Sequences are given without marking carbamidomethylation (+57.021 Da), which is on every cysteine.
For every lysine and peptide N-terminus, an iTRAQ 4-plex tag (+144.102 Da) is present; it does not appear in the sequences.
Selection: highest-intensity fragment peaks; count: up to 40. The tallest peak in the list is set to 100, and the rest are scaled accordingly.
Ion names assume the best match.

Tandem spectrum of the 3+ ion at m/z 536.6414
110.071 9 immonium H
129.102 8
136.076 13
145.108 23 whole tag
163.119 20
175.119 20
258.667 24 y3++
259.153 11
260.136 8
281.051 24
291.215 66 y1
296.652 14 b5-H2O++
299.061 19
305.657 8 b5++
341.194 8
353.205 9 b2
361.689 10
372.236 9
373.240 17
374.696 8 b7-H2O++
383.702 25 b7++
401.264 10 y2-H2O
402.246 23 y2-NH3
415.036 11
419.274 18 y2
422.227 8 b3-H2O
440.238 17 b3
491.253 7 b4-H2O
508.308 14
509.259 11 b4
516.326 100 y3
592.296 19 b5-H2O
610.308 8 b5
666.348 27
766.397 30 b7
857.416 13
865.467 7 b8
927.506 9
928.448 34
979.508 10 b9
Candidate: AHSS[Dehydrated]TVGVNLPQK (65%); AHSST[Dehydrated]VGVNLPQK (15%); AHS[Dehydrated]STVGVNLPQK (10%)
The peaks do not settle the modification site.
Protein match: Phosphoglycerate kinase 2 (Pgk2, P09041)
Position in protein: 172-184
Taxon: Mus musculus
Measured neutral mass: 1606.902 Da

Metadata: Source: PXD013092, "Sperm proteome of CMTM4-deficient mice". The sample was obtained from Mus musculus. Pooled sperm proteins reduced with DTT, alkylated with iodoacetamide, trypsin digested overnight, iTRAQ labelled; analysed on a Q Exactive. Experimental condition: material: sperm; itraq mix: Cmtm4 knockout and wild type. Cleavage enzyme: trypsin. The mass spectrometer used for acquisition was Q Exactive.